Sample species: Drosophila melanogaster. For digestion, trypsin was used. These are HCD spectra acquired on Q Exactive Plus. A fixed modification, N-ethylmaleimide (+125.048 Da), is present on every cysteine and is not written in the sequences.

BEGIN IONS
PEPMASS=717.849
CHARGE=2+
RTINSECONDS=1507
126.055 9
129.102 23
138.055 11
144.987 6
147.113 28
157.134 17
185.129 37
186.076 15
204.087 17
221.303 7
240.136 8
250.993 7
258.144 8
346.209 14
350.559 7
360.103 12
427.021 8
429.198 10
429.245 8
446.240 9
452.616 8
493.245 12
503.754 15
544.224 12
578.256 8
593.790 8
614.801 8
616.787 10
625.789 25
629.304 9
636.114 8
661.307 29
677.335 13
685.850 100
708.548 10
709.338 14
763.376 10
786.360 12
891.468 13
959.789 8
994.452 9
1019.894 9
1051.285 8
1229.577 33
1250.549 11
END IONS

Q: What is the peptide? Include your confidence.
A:
* LAEDDKNGVM[+15.9949]AQK | 99%

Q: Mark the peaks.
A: [(147.113, "y1"), (346.209, "y3"), (493.245, "y4"), (763.376, "y7"), (891.468, "y8"), (446.240, "y8++"), (503.754, "y9++"), (625.789, "y11++"), (661.307, "y12++"), (185.129, "b2"), (429.198, "b4"), (544.224, "b5"), (786.360, "b7"), (129.102, "y1-H2O"), (258.144, "y2-NH3"), (429.245, "y4-CH4SO"), (593.790, "y11-CH4SO++"), (616.787, "y11-H2O++"), (629.304, "y12-CH4SO++"), (157.134, "a2"), (685.850, "p-CH4SO++"), (709.338, "p-NH3++"), (360.103, "internal-EDD")]

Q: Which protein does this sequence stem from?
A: Probable ubiquitin carboxyl-terminal hydrolase FAF (faf, P55824), residues 573 to 585.